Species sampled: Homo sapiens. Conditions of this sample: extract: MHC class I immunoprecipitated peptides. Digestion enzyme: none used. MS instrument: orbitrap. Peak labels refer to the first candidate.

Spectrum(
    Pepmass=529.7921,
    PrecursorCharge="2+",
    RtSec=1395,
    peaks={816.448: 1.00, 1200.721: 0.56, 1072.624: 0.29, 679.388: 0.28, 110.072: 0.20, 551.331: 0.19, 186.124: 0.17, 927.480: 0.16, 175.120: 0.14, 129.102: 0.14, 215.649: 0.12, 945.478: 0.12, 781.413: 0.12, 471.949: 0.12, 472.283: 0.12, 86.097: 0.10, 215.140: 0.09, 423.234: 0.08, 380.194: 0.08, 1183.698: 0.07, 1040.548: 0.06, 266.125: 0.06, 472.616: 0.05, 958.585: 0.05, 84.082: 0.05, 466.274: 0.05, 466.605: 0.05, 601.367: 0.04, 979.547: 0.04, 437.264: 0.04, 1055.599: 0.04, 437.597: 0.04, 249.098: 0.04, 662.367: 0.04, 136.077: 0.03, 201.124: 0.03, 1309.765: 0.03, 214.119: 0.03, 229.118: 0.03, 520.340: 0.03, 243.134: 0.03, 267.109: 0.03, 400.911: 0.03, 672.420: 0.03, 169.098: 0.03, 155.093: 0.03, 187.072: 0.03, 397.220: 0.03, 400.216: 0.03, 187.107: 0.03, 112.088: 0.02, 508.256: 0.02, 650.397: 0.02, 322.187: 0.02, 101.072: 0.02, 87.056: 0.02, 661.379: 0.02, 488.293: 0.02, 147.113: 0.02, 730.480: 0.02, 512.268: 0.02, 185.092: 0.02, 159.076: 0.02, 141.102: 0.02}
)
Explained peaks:
y1 +R: 175.120
y2 +F: 322.187
y3 +T: 423.234
y4 +K: 551.331
y5 +Q: 679.388
y6 +H: 816.448
y7 +E: 945.478
b2 +LE: 243.134
b3 +H: 380.194
b4 +Q: 508.256
y5-H2O: 661.379
y5-NH3: 662.367
y6-NH3++: 400.216
y7-H2O: 927.480
a2: 215.140
int. EH-H2O: 249.098
int. HQ: 266.125
int. EH: 267.109
immonium K-NH3: 84.082
immonium L/I: 86.097
immonium Q: 101.072
immonium H: 110.072
immonium R-NH3: 112.088
Call: LEHQKTFR
Assignment confidence: 99%
Modifications: none
Theoretical neutral mass: 1057.5669 Da
Error: +2.6 ppm
Backbone bonds with an ion: 7 of 7
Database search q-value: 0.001